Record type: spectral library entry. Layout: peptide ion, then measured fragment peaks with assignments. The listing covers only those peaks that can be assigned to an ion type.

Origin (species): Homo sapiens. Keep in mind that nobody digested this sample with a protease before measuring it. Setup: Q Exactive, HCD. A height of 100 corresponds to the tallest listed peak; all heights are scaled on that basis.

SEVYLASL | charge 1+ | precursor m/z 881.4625
(72.082, 20) [imm V]
(86.097, 56) [imm L/I]
(136.076, 18) [imm Y]
(217.082, 35) [b2]
(219.133, 19) [y2]
(263.139, 18) [int VY]
(277.154, 24) [int YL]
(316.150, 100) [b3]
(348.192, 16) [int YLA]
(376.223, 17) [int VYL]
(451.222, 20) [a4]
(461.205, 23) [b4-18]
(479.214, 53) [b4]
(574.281, 35) [b5-18]
(592.299, 27) [b5]
(663.332, 14) [b6]
Certainty: 99%

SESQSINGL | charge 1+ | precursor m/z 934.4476
(86.097, 66) [imm L/I]
(101.071, 31) [imm Q]
(201.124, 33) [int SI]
(216.098, 83) [int SQ]
(217.082, 100) [b2]
(285.119, 32) [int SQS-18]
(303.130, 47) [int SQS]
(303.167, 48) [y3]
(304.115, 27) [b3]
(414.162, 59) [b4-18]
(432.175, 40) [b4]
(501.192, 88) [b5-18]
(503.285, 32) [y5]
(519.205, 88) [b5]
(604.294, 39) [a6]
(614.275, 88) [b6-18]
(632.290, 38) [b6]
(803.352, 38) [b8]
Certainty: 99%

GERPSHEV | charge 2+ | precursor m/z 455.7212
(70.066, 23) [imm P]
(72.081, 25) [imm V]
(84.045, 16) [imm E-18]
(102.055, 44) [imm E]
(110.072, 32) [imm H]
(159.076, 45) [a2]
(187.071, 50) [b2]
(229.118, 49) [y2-18]
(323.656, 10) [b6-18(2+)]
(332.661, 72) [b6(2+)]
(343.172, 10) [b3]
(397.183, 100) [b7(2+)]
(446.718, 30) [parent-18(2+)]
(527.255, 11) [b5]
(636.320, 14) [a6]
(664.316, 64) [b6]
Certainty: 95%

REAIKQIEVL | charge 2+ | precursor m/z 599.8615
(84.045, 12) [imm E-18]
(84.081, 48) [imm K-17]
(86.097, 100) [imm L/I]
(101.071, 16) [imm Q]
(102.055, 13) [imm E]
(132.102, 38) [y1]
(231.170, 17) [y2]
(363.717, 12) [b6(2+)]
(420.261, 10) [b7(2+)]
(470.272, 42) [b4]
(484.780, 28) [b8(2+)]
(499.289, 13) [int KQIE]
(534.317, 41) [b9(2+)]
(726.425, 14) [b6]
(729.451, 26) [y6]
(839.512, 13) [b7]
(968.557, 12) [b8]
Certainty: 98%

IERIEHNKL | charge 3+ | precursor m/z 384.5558
(84.045, 14) [imm E-18]
(84.081, 27) [imm K-17]
(86.097, 100) [imm L/I]
(102.055, 10) [imm E]
(110.072, 15) [imm H]
(132.102, 17) [y1]
(260.196, 4) [y2]
(286.150, 4) [int ER]
(378.883, 4) [parent-17(3+)]
(502.275, 4) [b8-17(2+)]
(510.784, 8) [b8(2+)]
(511.277, 12) [y8-17(2+)]
(519.789, 26) [y8(2+)]
(641.363, 4) [b5]
Certainty: 98%